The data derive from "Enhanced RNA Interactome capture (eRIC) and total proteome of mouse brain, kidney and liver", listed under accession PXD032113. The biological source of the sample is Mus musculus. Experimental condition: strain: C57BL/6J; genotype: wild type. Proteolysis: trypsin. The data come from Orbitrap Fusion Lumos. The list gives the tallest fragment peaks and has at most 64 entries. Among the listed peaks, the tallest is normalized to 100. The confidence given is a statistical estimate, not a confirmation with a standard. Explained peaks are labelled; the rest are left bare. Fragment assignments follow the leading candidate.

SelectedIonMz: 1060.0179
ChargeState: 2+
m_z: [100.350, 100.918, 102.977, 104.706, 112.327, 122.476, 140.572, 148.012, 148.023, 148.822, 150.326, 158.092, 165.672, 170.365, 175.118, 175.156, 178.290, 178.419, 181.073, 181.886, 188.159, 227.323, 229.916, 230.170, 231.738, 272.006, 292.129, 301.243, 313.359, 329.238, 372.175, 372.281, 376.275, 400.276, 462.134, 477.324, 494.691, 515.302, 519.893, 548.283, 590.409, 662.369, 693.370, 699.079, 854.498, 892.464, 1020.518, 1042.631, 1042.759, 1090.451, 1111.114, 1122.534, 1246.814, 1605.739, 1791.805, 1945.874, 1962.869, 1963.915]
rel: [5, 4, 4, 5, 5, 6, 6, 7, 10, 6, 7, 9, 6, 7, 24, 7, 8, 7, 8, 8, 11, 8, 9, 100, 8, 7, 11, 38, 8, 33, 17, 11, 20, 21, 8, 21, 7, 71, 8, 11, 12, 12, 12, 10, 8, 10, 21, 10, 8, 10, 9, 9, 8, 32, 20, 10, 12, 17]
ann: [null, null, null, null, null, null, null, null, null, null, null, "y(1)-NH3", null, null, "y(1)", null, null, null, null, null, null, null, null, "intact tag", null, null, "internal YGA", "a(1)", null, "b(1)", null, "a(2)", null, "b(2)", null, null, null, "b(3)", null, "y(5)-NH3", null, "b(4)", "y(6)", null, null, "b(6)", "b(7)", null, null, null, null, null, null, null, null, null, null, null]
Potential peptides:
1) [+229.1629]-VADFTEQYNEQYGAVR | 99%
PTMs: a TMT 6/10/11-plex tag on the N-terminus
Chemical formula: C91[13C]4H140N23[15N]O31
Calculated monoisotopic mass: 2118.0221 Da
Matched intensity: 48%
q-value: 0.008
Species: Mus musculus
Order taken from the database: T5-E6, Y8-E10, Q11-V15